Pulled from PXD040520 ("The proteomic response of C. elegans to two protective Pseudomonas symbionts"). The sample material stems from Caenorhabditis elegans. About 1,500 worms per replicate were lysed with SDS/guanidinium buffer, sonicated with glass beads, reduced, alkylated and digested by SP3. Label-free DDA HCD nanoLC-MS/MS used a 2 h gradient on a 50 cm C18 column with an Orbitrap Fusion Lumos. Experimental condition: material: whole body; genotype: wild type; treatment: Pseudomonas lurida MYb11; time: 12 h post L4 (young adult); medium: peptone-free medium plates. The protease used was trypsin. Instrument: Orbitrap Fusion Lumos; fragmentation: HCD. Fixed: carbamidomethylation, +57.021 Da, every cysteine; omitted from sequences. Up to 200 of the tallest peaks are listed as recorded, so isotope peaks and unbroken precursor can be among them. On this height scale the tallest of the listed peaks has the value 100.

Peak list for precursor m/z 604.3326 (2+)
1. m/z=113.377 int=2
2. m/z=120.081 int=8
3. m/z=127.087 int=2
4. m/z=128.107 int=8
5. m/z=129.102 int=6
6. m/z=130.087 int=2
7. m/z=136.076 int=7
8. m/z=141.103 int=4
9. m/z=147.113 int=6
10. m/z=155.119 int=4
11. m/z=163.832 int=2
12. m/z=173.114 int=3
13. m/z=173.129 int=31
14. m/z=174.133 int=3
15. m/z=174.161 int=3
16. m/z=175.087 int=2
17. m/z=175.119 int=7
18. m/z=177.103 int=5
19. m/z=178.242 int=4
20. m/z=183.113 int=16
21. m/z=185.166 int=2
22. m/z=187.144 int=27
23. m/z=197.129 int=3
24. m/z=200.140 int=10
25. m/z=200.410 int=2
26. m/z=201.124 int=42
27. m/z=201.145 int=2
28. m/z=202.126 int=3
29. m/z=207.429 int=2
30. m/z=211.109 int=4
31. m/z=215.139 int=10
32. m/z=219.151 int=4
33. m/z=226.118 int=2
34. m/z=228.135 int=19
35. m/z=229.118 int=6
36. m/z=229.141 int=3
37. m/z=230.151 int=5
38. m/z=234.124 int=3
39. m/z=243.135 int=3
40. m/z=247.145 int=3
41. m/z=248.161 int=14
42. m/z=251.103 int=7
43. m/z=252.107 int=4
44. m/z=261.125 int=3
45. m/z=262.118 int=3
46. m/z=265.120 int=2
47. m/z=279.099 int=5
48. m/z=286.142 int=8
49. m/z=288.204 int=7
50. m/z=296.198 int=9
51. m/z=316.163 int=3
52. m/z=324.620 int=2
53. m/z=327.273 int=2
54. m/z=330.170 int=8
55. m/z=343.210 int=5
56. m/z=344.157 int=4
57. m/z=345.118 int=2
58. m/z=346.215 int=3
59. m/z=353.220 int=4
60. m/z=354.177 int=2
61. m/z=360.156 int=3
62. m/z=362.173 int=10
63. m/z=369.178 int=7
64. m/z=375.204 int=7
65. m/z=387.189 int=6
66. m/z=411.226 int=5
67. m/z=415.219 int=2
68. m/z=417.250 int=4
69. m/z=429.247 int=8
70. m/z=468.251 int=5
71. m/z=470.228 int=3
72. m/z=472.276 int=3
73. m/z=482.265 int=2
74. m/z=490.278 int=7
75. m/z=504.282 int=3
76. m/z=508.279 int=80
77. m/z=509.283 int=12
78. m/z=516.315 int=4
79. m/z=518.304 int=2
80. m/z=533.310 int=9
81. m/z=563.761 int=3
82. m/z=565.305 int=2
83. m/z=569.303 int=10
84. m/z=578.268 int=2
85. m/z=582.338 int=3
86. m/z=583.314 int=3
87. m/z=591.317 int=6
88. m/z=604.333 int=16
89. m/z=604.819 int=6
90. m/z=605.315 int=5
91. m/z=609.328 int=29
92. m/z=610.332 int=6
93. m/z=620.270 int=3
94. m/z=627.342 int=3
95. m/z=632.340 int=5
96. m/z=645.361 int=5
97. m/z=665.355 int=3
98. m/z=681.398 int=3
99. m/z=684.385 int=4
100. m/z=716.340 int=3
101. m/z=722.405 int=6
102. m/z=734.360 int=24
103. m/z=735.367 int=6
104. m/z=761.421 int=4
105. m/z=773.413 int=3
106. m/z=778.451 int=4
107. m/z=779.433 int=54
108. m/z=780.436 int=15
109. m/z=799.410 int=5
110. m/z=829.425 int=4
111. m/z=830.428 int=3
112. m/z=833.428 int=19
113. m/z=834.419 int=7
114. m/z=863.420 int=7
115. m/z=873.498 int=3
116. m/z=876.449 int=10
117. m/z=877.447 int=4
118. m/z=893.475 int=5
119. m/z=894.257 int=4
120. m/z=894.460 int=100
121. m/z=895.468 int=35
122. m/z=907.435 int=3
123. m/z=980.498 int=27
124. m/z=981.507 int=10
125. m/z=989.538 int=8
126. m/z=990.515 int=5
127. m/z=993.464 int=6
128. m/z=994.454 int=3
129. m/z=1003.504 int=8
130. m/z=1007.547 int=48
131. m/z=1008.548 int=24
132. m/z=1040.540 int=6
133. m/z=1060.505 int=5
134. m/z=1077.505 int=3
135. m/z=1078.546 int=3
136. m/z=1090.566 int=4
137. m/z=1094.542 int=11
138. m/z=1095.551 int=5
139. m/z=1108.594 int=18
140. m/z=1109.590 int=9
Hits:
  VTIDGLTPYTK (near certain, 99%)
Modifications: none
Theoretical neutral mass: 1206.6496 Da
Precursor mass error: +0.9 ppm
Matched intensity: 61%
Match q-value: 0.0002
Measured neutral mass: 1206.651 Da
Order taken from the database: none
Annotation: 147.113 (y1) | 248.161 (y2) | 411.226 (y3) | 508.279 (y4) | 609.328 (y5) | 722.405 (y6) | 779.433 (y7) | 894.460 (y8) | 1007.547 (y9) | 504.282 (y9²⁺) | 1108.594 (y10) | 201.124 (b2) | 129.102 (y1-H2O) | 130.087 (y1-NH3) | 230.151 (y2-H2O) | 591.317 (y5-H2O) | 761.421 (y7-H2O) | 876.449 (y8-H2O) | 989.538 (y9-H2O) | 990.515 (y9-NH3) | 183.113 (b2-H2O) | 296.198 (b3-H2O) | 468.251 (b5-H2O) | 173.129 (a2) | 604.333 (p²⁺) | 187.144 (internal TI-CO) | 197.129 (internal TI-H2O) | 215.139 (internal TI) | 229.118 (internal ID) | 261.125 (internal PY) | 265.120 (internal YT) | 286.142 (internal IDG) | 330.170 (internal TID) | 362.173 (internal TPY) | 387.189 (internal TIDG) | 136.076 (imm. Y) | 174.133 (a2 13C) | 202.126 (b2 13C) | 509.283 (y4 13C) | 610.332 (y5 13C) | 780.436 (y7 13C) | 877.447 (y8-H2O 13C) | 895.468 (y8 13C) | 1008.548 (y9 13C) | 1109.590 (y10 13C)
Looks chimeric with: INFVEDEITK [z=2] - 228.135 (b2) | 375.204 (b3) | 605.315 (y5) | 734.360 (y6) | 833.428 (y7) | 980.498 (y8) | 1094.542 (y9)